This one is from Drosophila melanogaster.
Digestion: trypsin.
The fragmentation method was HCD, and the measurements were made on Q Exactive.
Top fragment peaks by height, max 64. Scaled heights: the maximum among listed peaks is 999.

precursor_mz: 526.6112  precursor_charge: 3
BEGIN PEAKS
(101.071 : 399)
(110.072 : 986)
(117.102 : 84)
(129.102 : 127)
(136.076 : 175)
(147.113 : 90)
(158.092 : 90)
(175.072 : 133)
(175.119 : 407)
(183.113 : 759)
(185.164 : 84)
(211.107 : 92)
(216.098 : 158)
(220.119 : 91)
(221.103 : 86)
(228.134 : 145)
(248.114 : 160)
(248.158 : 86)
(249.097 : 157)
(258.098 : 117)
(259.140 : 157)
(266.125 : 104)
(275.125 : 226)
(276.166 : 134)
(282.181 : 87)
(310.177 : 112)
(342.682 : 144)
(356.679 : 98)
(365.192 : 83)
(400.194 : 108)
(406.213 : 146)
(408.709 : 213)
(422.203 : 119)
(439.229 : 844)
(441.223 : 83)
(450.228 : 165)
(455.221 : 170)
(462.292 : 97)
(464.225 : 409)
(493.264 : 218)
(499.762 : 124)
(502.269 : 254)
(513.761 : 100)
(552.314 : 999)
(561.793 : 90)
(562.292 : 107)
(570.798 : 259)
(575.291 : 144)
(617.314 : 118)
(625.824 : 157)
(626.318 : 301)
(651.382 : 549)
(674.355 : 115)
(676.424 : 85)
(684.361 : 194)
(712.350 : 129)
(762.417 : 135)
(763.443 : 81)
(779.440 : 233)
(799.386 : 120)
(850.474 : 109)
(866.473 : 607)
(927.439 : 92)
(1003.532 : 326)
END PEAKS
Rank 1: [-17.0265]-QVVQHHSQVIYTR
How sure: very strong
Lower-ranked matches: none found
PTMs: cyclisation to pyroglutamate on the N-terminus
Chemical formula: C70H108N22O20
Calculated monoisotopic mass: 1576.8110 Da
Explained intensity: 81%
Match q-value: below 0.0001
Protein's organism: Drosophila melanogaster
Neutral mass: 1576.812 Da
Residues the ladder does not order: Q1-V2
Annotated peaks:
BEGIN PEAKS
(101.071 : 399) (imm. Q)
(110.072 : 986) (imm. H)
(117.102 : 84) (none)
(129.102 : 127) (none)
(136.076 : 175) (imm. Y)
(147.113 : 90) (none)
(158.092 : 90) (y1-NH3)
(175.072 : 133) (none)
(175.119 : 407) (y1)
(183.113 : 759) (a2)
(185.164 : 84) (none)
(211.107 : 92) (b2)
(216.098 : 158) (int(SQ))
(220.119 : 91) (y3^2+)
(221.103 : 86) (none)
(228.134 : 145) (int(VQ))
(248.114 : 160) (none)
(248.158 : 86) (none)
(249.097 : 157) (none)
(258.098 : 117) (none)
(259.140 : 157) (y2-NH3)
(266.125 : 104) (int(QH))
(275.125 : 226) (int(HH))
(276.166 : 134) (y2)
(282.181 : 87) (a3)
(310.177 : 112) (b3)
(342.682 : 144) (none)
(356.679 : 98) (b6^2+)
(365.192 : 83) (int(VQH))
(400.194 : 108) (b7^2+)
(406.213 : 146) (none)
(408.709 : 213) (none)
(422.203 : 119) (y3-NH3)
(439.229 : 844) (y3)
(441.223 : 83) (none)
(450.228 : 165) (none)
(455.221 : 170) (b8-H2O^2+)
(462.292 : 97) (none)
(464.225 : 409) (b8^2+)
(493.264 : 218) (y8-H2O^2+)
(499.762 : 124) (none)
(502.269 : 254) (y8^2+)
(513.761 : 100) (b9^2+)
(552.314 : 999) (y4)
(561.793 : 90) (b10-NH3^2+)
(562.292 : 107) (b10-NH3^2+ isotope)
(570.798 : 259) (y9^2+)
(575.291 : 144) (b5)
(617.314 : 118) (none)
(625.824 : 157) (y10-H2O^2+)
(626.318 : 301) (y10-NH3^2+)
(651.382 : 549) (y5)
(674.355 : 115) (none)
(676.424 : 85) (none)
(684.361 : 194) (y11^2+)
(712.350 : 129) (b6)
(762.417 : 135) (y6-NH3)
(763.443 : 81) (none)
(779.440 : 233) (y6)
(799.386 : 120) (b7)
(850.474 : 109) (none)
(866.473 : 607) (y7)
(927.439 : 92) (b8)
(1003.532 : 326) (y8)
END PEAKS